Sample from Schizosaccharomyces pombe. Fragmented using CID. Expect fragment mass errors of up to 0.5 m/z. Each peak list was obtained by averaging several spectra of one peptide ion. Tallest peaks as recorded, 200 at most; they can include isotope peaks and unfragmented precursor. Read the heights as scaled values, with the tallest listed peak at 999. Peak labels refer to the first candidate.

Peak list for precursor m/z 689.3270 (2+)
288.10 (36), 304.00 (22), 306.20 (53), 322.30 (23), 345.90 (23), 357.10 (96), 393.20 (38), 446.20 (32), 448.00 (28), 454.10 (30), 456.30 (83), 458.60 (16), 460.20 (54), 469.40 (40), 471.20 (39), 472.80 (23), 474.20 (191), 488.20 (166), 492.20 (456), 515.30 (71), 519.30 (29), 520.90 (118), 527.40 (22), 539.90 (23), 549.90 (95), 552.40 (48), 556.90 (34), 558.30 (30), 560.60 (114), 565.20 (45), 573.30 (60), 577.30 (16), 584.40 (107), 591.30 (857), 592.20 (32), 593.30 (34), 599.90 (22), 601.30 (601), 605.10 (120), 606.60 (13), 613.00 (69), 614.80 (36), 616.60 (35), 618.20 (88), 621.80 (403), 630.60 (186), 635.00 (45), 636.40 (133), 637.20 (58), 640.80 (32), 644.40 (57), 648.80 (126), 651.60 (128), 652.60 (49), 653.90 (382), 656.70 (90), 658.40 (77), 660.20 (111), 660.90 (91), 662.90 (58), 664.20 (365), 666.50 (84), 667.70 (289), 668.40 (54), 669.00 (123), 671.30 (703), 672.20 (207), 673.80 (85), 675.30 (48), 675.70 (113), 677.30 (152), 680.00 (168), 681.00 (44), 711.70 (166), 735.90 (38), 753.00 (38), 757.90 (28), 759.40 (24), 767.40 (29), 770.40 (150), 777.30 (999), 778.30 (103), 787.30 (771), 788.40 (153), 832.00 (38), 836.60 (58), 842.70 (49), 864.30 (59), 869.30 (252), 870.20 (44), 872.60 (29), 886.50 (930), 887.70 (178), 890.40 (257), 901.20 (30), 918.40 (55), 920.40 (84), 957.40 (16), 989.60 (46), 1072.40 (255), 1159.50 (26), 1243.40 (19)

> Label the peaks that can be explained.
306.20 (y3 +STV), 492.20 (y5 +GE), 591.30 (y6 +V), 777.30 (y7 +W), 890.40 (y8 +L), 989.60 (y9 +V), 488.20 (b4), 601.30 (b5 +L), 787.30 (b6 +W), 886.50 (b7 +V), 1072.40 (b9 +GE), 1159.50 (b10 +S), 288.10 (y3-H2O), 474.20 (y5-H2O), 471.20 (b4-NH3), 770.40 (b6-NH3), 869.30 (b7-NH3), 460.20 (a4), 592.20 (y6 isotope), 778.30 (y7 isotope), 788.40 (b6 isotope), 870.20 (b7-NH3 isotope)

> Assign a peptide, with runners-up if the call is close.
- C[Carbamidomethyl]NNVLWVGESTV - firm

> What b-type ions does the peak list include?
b4, b5, b6, b7, b9 and b10.

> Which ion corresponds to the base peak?
Peak at m/z 777.30, assigned y7: the last 7 residues (WVGESTV), charge 1+.

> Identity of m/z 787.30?
m/z 787.30 = b6; the first 6 residues (CNNVLW), charge 1+.

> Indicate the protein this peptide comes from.
Small nuclear ribonucleoprotein F (smf1, O59734), residues 67 to 78.